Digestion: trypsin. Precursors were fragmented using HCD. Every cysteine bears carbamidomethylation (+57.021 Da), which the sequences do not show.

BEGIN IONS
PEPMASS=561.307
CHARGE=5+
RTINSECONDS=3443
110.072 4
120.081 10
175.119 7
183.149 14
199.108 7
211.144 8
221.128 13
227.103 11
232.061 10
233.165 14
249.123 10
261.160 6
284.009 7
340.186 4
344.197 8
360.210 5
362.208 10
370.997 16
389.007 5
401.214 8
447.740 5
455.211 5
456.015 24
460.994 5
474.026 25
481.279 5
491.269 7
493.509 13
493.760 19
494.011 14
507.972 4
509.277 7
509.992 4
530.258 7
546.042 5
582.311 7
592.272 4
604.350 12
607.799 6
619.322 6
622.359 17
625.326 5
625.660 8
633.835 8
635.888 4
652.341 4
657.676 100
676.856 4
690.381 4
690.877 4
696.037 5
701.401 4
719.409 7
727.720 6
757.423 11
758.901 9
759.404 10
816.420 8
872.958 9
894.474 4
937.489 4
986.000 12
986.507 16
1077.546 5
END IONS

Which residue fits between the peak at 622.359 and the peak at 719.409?
The interval measures 97.050 and matches proline (P), residue mass 97.053.

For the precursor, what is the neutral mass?
2801.499 Da, from (m/z − 1.00728) × 5.

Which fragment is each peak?
y1 +R	175.119
y3 +PE	401.214
y4 +E	530.258
y6 +VK	757.423
y7 +H	894.474
y7++	447.740
y10++ +MQL	633.835
y11++ +I	690.381
y12++ +H	758.901
y13++ +D	816.420
y14++ +I	872.958
y14+++	582.311
y15++ +E	937.489
y15+++	625.326
y16++ +P	986.000
y16+++	657.676
y18+++ +PL	727.720
b2 +LF	261.160
b3 +T	362.208
b4 +F	509.277
b5 +L	622.359
b6 +P	719.409
b3-H2O	344.197
b4-H2O	491.269
b5-H2O	604.350
b6-H2O	701.401
a2	233.165
a4	481.279
int LP-CO	183.149
int PE-CO	199.108
int LP	211.144
int FT-CO	221.128
int PE	227.103
int FT	249.123
int LPE	340.186
int PEID	455.211
int PEIDH	592.272
H immonium	110.072
F immonium	120.081
y15+++ isotope	625.660
y11++ isotope	690.877
y12++ isotope	759.404
y16++ isotope	986.507

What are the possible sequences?
LFTFLPLPEIDHIMQLHVKEPER, confident

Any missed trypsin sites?
Missed after K19; count 1.